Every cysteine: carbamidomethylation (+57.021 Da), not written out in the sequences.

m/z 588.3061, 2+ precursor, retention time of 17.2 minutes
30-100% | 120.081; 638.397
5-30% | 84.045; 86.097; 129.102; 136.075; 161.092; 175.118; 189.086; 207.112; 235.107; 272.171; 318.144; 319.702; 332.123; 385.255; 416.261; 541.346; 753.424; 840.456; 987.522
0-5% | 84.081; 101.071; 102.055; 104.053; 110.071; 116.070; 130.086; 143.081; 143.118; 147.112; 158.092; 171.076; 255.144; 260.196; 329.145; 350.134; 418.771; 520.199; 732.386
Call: TSFSDPGVLPR 0.50; alternatively TSFSDPGVIPR 0.50
Leucine and isoleucine cannot be told apart here.
Precursor neutral mass: 1174.598 Da
Assignments for the first candidate: 86.10: L/I immonium; 120.08: F immonium; 158.09: y1-NH3+; 161.09: a2+; 171.08: b2-H2O+; 175.12: y1+; 189.09: b2+; 207.11: int. SF-CO; 235.11: int. SF; 255.14: y2-NH3+; 272.17: y2+; 318.14: b3-H2O+; 319.70: y6++; 332.12: int. FSD-H2O; 350.13: int. FSD; 385.26: y3+; 520.20: b5-H2O+; 541.35: y5+; 638.40: y6+; 753.42: y7+; 840.46: y8+; 987.52: y9+

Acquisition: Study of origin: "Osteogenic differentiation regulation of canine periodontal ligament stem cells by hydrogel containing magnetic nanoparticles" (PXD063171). Source species: Canis lupus lupus. Experimental condition: material: periodontal ligament stem cells. The protease here was trypsin. Source instrument: Q Exactive.